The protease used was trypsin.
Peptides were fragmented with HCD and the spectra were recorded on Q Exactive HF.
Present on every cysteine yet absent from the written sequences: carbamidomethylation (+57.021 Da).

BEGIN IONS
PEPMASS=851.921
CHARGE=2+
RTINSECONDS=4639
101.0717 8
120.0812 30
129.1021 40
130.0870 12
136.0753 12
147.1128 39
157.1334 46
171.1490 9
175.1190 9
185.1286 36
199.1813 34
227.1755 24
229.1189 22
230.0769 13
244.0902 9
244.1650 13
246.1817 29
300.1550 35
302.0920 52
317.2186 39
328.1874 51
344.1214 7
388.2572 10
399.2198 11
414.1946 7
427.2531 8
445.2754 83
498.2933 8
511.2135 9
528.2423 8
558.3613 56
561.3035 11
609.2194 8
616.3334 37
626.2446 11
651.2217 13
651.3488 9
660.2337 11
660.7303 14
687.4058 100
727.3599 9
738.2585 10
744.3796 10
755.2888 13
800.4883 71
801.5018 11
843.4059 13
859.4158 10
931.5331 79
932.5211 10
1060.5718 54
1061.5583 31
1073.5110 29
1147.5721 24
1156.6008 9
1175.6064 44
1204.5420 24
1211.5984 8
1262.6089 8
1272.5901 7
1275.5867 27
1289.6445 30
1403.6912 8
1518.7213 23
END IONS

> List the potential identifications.
IADNNDEMIELGAAVK [99%]

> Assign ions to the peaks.
ion	m/z
y1 +K	147.1128
y2 +V	246.1817
y3 +A	317.2186
y4 +A	388.2572
y5 +G	445.2754
y6 +L	558.3613
y7 +E	687.4058
y8 +I	800.4883
y9 +M	931.5331
y10 +E	1060.5718
y11 +D	1175.6064
y12 +N	1289.6445
y13 +N	1403.6912
y14 +D	1518.7213
b2 +IA	185.1286
b3 +D	300.1550
b4 +N	414.1946
b5 +N	528.2423
y1-H2O	129.1021
y1-NH3	130.0870
b5-NH3	511.2135
b6-NH3	626.2446
b7-NH3	755.2888
a2	157.1334
precursor-NH3(2+)	843.4059
internal DN	230.0769
internal DNN	344.1214